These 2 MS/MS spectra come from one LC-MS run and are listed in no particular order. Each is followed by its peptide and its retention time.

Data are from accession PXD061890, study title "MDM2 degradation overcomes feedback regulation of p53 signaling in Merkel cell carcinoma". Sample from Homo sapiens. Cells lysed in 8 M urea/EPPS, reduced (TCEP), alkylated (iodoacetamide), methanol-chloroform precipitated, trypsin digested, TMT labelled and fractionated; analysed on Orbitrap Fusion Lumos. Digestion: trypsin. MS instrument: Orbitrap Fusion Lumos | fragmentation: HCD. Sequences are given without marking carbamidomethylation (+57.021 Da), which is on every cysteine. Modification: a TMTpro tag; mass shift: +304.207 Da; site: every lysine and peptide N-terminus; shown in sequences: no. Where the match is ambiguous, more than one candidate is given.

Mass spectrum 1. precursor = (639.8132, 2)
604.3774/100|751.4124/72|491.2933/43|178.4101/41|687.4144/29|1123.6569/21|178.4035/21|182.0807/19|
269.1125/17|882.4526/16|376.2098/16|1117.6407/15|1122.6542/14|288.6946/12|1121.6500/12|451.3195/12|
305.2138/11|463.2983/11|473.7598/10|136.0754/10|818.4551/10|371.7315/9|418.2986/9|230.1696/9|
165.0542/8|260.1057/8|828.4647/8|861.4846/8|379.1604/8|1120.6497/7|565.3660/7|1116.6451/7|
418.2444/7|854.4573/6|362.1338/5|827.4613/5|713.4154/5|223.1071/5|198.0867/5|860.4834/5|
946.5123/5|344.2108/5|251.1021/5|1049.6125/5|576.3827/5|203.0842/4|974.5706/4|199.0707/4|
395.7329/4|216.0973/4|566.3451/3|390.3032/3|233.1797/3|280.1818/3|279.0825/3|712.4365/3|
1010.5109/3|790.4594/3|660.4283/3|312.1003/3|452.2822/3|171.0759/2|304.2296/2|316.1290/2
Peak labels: 182.0807 y1, 269.1125 y2, 491.2933 b1, 604.3774 b2, 751.4124 b3, 882.4526 b4, 1010.5109 b5, 251.1021 y2-H2O, 379.1604 y3-H2O, 687.4144 b3-CH4SO, 818.4551 b4-CH4SO, 946.5123 b5-CH4SO, 463.2983 a1, 576.3827 a2, 854.4573 a4, 198.0867 int(QS-H2O), 216.0973 int(QS), 260.1057 int(MQ), 279.0825 int(M[Oxidation]M), 136.0754 Y immonium, 305.2138 intact tag
Putative peptide: WLM[Oxidation]MQSY (0.99)
tR = 53.0 min

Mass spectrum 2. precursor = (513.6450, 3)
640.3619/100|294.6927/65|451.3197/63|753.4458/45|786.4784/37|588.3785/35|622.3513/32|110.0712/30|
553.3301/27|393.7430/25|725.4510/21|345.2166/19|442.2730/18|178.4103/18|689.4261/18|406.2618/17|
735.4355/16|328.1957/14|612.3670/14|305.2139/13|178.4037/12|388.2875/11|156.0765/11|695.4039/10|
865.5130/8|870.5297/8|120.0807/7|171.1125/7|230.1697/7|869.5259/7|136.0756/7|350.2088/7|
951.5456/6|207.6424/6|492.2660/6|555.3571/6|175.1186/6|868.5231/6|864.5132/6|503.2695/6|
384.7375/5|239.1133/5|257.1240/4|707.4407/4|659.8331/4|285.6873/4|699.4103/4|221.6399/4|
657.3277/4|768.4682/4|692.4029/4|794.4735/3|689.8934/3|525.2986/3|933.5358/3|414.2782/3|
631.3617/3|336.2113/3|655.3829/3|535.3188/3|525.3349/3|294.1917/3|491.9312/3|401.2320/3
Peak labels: 451.3197 y1, 588.3785 y2, 294.6927 y2 2+, 689.4261 y3, 345.2166 y3 2+, 786.4784 y4, 393.7430 y4 2+, 406.2618 b1, 553.3301 b2, 640.3619 b3, 753.4458 b4, 951.5456 b6, 336.2113 y3-H2O 2+, 768.4682 y4-H2O, 384.7375 y4-H2O 2+, 535.3188 b2-H2O, 622.3513 b3-H2O, 735.4355 b4-H2O, 933.5358 b6-H2O, 525.3349 a2, 612.3670 a3, 725.4510 a4, 239.1133 int(TH), 110.0712 H immonium, 120.0807 F immonium, 305.2139 intact tag
Putative peptide: TFSIPTHK (0.99)
tR = 24.6 min